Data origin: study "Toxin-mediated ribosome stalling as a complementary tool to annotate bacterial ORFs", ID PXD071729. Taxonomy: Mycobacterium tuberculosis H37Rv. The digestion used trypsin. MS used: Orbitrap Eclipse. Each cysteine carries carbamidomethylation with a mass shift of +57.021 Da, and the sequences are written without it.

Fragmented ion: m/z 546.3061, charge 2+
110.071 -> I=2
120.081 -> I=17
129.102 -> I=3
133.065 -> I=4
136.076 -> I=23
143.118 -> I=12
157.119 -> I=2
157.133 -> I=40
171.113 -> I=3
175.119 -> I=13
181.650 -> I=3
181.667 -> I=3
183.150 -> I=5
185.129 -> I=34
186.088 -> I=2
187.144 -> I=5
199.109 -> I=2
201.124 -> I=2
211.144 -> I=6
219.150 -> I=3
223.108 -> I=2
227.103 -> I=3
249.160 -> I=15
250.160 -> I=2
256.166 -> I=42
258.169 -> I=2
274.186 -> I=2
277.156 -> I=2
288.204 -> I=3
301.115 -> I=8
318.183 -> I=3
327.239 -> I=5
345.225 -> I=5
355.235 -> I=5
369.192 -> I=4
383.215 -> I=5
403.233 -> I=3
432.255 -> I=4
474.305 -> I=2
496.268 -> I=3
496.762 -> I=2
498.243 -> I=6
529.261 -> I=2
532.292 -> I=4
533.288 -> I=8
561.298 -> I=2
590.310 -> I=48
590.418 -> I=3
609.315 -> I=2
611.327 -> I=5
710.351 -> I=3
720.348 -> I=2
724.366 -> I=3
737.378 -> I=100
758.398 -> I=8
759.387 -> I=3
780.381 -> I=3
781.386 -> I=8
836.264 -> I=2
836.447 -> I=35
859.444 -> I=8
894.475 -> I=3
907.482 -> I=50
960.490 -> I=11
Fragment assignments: 120.081 [immonium F] | 143.118 [internal AV-CO] | 157.133 [a2] | 171.113 [internal AV] | 175.119 [y1] | 185.129 [b2] | 256.166 [b3] | 288.204 [y2] | 318.183 [internal AVF] | 327.239 [a4] | 345.225 [y3] | 355.235 [b4] | 369.192 [y7++] | 533.288 [y5] | 590.310 [y6] | 720.348 [y7-NH3] | 737.378 [y7] | 836.447 [y8] | 907.482 [y9]
Leading candidate: ALAVFGGMGLR
How sure: 99%
Could also be: none found
Mods: none; Elemental formula: C49H82N14O12S; Theoretical neutral mass: 1090.5957 Da; Share of listed intensity explained: 69%; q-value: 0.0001; Taxon: Mycobacterium tuberculosis; Precursor neutral mass: 1090.598 Da; Residues the ladder does not order: A1-L2, G7-M8
Likely also present: YLANDVTTFLDAHR (3+), giving 277.156 [b2] | 383.215 [y3] | 498.243 [y4] | 611.327 [y5] | 758.398 [y6] | 859.444 [y7] | 960.490 [y8]